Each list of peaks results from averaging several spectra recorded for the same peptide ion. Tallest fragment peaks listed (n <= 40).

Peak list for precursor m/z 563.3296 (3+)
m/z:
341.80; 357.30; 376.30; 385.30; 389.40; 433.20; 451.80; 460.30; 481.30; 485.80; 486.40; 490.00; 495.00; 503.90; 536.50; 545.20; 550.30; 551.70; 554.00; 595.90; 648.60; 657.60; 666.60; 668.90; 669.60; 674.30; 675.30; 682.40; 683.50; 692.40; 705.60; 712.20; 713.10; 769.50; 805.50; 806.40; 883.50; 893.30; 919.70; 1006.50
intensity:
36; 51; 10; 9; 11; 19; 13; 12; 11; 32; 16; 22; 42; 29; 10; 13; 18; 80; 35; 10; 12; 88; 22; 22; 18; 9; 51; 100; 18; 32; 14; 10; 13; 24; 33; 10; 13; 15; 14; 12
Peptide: LSQHLLLNSPIDPLK (0.90)
Mods: none; Chemical formula: C77H130N20O22; Calculated monoisotopic mass: 1686.9669 Da; Intensity explained: 57%; Bonds covered: 5 of 14; Protein: Uncharacterized alpha-1,2-galactosyltransferase C8D2.17 (pi048, O13640); Residues: 170-184; Species: Schizosaccharomyces pombe; Residues whose order the peaks leave open: L1-L6, P10-D12, P13-K15
Ion assignments:
| m/z | ion |
|---|---|
| 357.30 | y3+ |
| 682.40 | y6+ |
| 341.80 | y6++ |
| 769.50 | y7+ |
| 385.30 | y7++ |
| 883.50 | y8+ |
| 692.40 | b6+ |
| 805.50 | b7+ |
| 919.70 | b8+ |
| 460.30 | b8++ |
| 1006.50 | b9+ |
| 503.90 | b9++ |
| 666.60 | b12++ |
| 376.30 | y7-H2O++ |
| 490.00 | y9-H2O++ |
| 495.00 | b9-H2O++ |
| 657.60 | b12-H2O++ |
| 683.50 | y6+ 13C |
| 806.40 | b7+ 13C |

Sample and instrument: Source species: Schizosaccharomyces pombe. The fragments were produced by CID. Expect fragment mass errors of up to 0.5 m/z.